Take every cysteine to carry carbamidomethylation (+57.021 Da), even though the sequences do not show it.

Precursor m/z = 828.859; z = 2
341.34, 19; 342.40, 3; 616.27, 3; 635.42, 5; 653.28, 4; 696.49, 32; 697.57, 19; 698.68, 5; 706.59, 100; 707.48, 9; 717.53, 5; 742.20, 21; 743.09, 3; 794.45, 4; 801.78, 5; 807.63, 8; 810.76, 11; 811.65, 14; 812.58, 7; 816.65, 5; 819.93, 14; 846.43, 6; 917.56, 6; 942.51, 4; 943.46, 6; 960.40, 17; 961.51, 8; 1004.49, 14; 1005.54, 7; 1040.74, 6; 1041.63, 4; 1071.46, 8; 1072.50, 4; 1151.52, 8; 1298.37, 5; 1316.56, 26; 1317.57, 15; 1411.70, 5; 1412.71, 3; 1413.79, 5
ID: SSAPYFSAECTDPPK
Est. probability: 90%
PTMs: only the fixed ones; Chemical formula: C72H105N17O26S; Theoretical neutral mass: 1655.7137 Da; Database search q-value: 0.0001; Species: Mus musculus
Peak labels: 706.59 y12^2+, 1316.56 b12, 742.20 y13^2+, 341.34 y3, 1317.57 b12 M+1, 819.93 precursor-H2O^2+, 1004.49 y9, 1151.52 y10, 1005.54 y9 M+1, 917.56 y8, 846.43 y7, 1411.70 y12, 1413.79 b13, 635.42 b6-H2O, 717.53 y6, 653.28 b6, 1412.71 y12 M+1

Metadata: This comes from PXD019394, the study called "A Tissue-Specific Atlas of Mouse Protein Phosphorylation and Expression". Biological source: Mus musculus. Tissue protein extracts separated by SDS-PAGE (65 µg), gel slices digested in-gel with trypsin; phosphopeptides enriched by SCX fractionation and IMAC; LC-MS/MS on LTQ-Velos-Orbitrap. Experimental condition: run type: fraction series; material: brain; extract: whole proteome, in-gel tryptic digest; fraction: 5. Proteins were proteolysed with trypsin. MS2 fragmentation method: CID. Low-resolution MS/MS; allow 0.5 m/z on fragment masses.